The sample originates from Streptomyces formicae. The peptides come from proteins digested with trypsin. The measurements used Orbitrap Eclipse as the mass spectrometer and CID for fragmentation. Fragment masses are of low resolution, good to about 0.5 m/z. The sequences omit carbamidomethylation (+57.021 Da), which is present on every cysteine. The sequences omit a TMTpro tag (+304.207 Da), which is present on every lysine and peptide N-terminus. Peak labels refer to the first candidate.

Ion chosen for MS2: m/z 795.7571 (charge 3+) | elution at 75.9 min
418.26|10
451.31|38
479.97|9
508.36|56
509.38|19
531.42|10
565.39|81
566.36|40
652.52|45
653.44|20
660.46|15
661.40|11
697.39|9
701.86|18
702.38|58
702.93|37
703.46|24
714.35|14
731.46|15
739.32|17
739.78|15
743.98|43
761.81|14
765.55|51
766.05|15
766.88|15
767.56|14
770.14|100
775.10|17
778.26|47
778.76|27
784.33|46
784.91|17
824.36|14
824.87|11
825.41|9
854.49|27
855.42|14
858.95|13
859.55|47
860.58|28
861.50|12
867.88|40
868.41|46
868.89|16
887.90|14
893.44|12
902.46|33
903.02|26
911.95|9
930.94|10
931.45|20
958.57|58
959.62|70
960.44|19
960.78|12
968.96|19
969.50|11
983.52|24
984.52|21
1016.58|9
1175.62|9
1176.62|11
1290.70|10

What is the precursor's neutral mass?
Applying (m/z − 1.00728) × 3 yields 2384.249 Da.

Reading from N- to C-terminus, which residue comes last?
K, lysine.

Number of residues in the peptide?
Number of residues: 18.

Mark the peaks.
y1+ +K at 451.31; y2+ +G at 508.36; y3+ +G at 565.39; y4+ +S at 652.52; y5+ +S at 739.32; y6+ +D at 854.49; y7+ +E at 983.52; y11++ at 714.35; b1+ +L at 418.26; b2+ +L at 531.42; b3+ +E at 660.46; b4+ +A at 731.46; b6+ +GA at 859.55; b7+ +V at 958.57; b9+ +GC at 1175.62; b11++ +NL at 702.38; b14++ +EDS at 867.88; y2+ iso1 at 509.38; y3+ iso1 at 566.36; y4+ iso1 at 653.44; y6+ iso1 at 855.42; b6+ iso1 at 860.58

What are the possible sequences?
LLEAGAVGCNLEDSSGGK
ID confidence: 0.99

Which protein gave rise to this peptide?
Putative carboxyvinyl-carboxyphosphonate phosphorylmutase (KY5_4925c, A0A291QER4), residues 100 to 117.